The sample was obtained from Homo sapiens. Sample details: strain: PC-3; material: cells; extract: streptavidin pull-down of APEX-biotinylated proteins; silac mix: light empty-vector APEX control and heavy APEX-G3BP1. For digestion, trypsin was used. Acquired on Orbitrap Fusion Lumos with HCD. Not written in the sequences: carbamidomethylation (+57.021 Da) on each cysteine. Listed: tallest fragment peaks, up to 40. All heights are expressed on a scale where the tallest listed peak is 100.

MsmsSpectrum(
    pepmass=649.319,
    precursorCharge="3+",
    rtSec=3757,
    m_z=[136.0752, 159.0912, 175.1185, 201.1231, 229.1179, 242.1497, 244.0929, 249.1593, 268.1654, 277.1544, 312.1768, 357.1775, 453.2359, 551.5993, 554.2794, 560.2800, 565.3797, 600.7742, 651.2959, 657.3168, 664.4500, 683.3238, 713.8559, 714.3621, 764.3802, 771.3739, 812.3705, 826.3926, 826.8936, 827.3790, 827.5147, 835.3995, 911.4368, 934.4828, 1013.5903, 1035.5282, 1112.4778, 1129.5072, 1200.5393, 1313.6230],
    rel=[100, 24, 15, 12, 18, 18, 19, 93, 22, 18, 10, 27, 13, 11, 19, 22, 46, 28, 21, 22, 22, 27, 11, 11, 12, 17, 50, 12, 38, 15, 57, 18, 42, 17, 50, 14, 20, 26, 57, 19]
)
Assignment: YLQDLLAW[Dioxidation]VEENQHR [90%]
Mods: dioxidation on W8 | Chemical formula: C86H128N24O28 | Monoisotopic mass: 1944.9330 Da | Intensity explained: 72% | Cleavages seen: 12 of 14 | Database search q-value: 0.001 | Neutral mass: 1944.935 Da | Stretches of unproven order: Y1-L2, N12-Q13
Ions assigned: 136.0752 is Y immonium; 159.0912 is W immonium; 175.1185 is y1; 201.1231 is DL-CO internal; 229.1179 is DL internal; 242.1497 is LQ internal; 244.0929 is QD internal; 249.1593 is a2; 277.1544 is b2; 312.1768 is y2; 357.1775 is LQD internal; 554.2794 is y4; 600.7742 is y9++; 657.3168 is y10++; 683.3238 is y5; 713.8559 is y11++; 714.3621 is y11++ isotope; 771.3739 is y12++; 812.3705 is y6; 826.3926 is y13-H2O++; 826.8936 is y13-NH3++; 835.3995 is y13++; 911.4368 is y7; 1035.5282 is b8; 1112.4778 is y8-NH3; 1129.5072 is y8; 1200.5393 is y9; 1313.6230 is y10